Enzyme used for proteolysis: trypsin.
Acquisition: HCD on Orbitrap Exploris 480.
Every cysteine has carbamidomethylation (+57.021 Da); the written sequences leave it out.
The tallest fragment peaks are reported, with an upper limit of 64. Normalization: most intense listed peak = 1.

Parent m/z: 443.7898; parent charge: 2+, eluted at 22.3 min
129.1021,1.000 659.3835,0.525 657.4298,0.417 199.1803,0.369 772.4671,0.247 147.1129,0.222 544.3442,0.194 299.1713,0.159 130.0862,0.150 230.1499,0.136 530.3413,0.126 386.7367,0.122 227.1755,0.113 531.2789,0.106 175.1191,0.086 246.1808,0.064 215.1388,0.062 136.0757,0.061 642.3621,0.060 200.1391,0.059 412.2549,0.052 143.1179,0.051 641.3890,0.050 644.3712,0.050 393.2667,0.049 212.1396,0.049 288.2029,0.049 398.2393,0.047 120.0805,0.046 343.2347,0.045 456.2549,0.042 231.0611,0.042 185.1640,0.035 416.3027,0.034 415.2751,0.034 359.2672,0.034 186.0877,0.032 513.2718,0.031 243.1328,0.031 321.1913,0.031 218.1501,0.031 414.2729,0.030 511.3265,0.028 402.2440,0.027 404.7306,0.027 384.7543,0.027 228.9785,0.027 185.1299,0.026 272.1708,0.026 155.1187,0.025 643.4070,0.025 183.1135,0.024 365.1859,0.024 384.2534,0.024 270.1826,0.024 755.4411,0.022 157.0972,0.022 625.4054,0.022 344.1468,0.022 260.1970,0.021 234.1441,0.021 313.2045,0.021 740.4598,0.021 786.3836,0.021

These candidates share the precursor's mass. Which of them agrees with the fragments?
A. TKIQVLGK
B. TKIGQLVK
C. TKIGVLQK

Answer: B

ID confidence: 0.99
Fragment matches: y1-18 = 129.1021 | y1-17 = 130.0862 | y1 = 147.1129 | b2-18 = 212.1396 | b2 = 230.1499 | y2 = 246.1808 | int. IGQ = 299.1713 | b3 = 343.2347 | y3 = 359.2672 | y7-17^2 = 384.7543 | y7^2 = 393.2667 | int. GQLV = 398.2393 | int. IGQL = 412.2549 | y5 = 544.3442 | y6 = 657.4298 | b7 = 740.4598